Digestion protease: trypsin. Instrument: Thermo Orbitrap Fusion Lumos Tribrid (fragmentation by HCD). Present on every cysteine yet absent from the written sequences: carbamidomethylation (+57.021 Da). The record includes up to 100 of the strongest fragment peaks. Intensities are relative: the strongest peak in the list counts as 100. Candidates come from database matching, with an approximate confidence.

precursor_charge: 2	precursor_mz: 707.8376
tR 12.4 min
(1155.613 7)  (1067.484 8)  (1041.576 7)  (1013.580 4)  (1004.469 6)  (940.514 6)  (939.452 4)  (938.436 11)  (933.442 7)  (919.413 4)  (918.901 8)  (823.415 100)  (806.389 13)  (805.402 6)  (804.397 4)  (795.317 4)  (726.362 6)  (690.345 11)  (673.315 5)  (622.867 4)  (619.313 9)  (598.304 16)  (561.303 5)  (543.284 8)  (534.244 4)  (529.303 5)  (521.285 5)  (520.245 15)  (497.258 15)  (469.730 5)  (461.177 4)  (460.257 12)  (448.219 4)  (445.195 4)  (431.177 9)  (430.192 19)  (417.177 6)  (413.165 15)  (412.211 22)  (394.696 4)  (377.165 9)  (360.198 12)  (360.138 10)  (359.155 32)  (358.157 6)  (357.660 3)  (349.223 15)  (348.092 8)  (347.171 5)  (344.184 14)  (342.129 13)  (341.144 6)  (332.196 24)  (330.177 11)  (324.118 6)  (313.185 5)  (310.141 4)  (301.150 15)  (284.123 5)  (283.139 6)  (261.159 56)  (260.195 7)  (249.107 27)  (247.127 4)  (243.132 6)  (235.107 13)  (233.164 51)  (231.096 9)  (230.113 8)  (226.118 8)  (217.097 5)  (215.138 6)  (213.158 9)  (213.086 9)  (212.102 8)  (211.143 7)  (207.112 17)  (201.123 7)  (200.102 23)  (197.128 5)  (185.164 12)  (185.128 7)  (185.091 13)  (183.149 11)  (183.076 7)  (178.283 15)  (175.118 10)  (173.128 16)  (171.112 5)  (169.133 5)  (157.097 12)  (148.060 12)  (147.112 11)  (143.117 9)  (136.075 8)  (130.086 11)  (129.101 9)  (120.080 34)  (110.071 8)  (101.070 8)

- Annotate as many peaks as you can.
  175.118 (y1) | 360.198 (y3) | 497.258 (y4) | 598.304 (y5) | 726.362 (y6) | 823.415 (y7) | 412.211 (y7++) | 938.436 (y8) | 1067.484 (y9) | 534.244 (y9++) | 235.107 (b2) | 805.402 (y7-H2O) | 806.389 (y7-NH3) | 217.097 (b2-H2O) | 330.177 (b3-H2O) | 207.112 (a2) | 324.118 (internal EDP-H2O) | 341.144 (internal DPQ) | 342.129 (internal EDP) | 358.157 (internal LED) | 101.070 (Q immonium) | 110.071 (H immonium) | 120.080 (F immonium)

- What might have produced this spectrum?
  FSLEDPQTHANR
ID confidence: near certain, 99%

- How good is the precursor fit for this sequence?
  Compared with the calculated m/z (707.8391), the error amounts to -2.2 ppm.